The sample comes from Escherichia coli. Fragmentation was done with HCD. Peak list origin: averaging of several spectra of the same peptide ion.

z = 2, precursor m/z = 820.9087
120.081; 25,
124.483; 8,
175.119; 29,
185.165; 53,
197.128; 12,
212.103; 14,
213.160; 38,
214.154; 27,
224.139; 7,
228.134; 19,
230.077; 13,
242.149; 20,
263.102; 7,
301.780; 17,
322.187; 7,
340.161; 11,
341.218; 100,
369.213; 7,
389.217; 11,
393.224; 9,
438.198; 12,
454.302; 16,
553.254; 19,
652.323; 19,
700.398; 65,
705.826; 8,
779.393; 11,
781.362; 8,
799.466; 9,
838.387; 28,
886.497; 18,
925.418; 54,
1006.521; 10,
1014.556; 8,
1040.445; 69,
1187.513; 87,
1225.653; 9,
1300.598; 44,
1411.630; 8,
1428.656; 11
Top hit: LVQLFDSGEVC[+57.0215]AFR
Estimated confidence: almost certain
Modified residues: carbamidomethylation on C11; Theoretical neutral mass: 1639.8028 Da; Explained intensity: 76%
Peaks accounted for: 341.218 [b3], 1187.513 [y10], 1040.445 [y9], 925.418 [y8], 185.165 [a2], 1300.598 [y11], 213.160 [b2], 175.119 [y1], 838.387 [y7], 214.154 [int(QL-CO)], 120.081 [immonium F], 242.149 [int(QL)], 228.134 [int(VQ)], 553.254 [y4], 652.323 [y5], 454.302 [b4], 1428.656 [y12], 389.217 [int(QLF)], 393.224 [y3], 781.362 [y6], 705.826 [y12-H2O^2], 1411.630 [y12-NH3], 322.187 [y2], 263.102 [int(FD)]